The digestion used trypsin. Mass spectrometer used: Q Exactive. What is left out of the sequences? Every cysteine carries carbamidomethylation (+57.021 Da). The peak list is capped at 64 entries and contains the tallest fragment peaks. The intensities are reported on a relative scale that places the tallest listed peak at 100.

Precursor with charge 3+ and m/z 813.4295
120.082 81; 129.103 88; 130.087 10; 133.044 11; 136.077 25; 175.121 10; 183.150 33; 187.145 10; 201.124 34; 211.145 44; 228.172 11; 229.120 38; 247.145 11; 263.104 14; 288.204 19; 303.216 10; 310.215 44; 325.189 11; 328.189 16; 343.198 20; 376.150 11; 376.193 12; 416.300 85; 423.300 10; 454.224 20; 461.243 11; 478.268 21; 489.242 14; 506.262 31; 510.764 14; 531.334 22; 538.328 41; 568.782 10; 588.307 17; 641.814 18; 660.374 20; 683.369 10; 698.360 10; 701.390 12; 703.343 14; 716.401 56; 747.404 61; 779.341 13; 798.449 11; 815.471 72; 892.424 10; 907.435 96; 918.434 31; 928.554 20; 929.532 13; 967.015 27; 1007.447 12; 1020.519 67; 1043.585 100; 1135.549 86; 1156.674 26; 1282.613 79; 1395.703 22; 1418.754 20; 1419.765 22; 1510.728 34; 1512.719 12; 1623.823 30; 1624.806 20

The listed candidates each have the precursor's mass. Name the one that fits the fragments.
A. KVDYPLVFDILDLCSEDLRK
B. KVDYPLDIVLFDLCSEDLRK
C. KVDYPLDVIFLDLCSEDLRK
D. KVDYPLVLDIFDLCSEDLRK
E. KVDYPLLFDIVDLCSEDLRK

Candidate D. Match counts for b and y ions: 18 for A, 22 for B, 19 for C, 26 for D and 16 for E.

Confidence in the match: high
Fragment ions:
ion	m/z
imm(F)	120.082
y1-18	129.103
y1-17	130.087
imm(C(cam))	133.044
imm(Y)	136.077
int. LD-28	201.124
b2-17	211.145
b2	228.172
int. LD	229.120
int. FD	263.104
y2	303.216
int. PLV	310.215
b3-18	325.189
int. VLD	328.189
b3	343.198
int. DYP	376.150
y3	416.300
int. PLVL	423.300
y7^2+	454.224
a4	478.268
b4-17	489.242
b4	506.262
y8^2+	510.764
y4	531.334
int. PLVLD	538.328
y10^2+	641.814
y5	660.374
y11^2+	698.360
b6	716.401
y6	747.404
b7-17	798.449
b7	815.471
y7	907.435
b8	928.554
y16^2+	967.015
y8	1020.519
b9	1043.585
y9	1135.549
b10	1156.674
y10	1282.613
y11	1395.703
b12	1418.754
b12 isotope	1419.765
y12	1510.728
y13	1623.823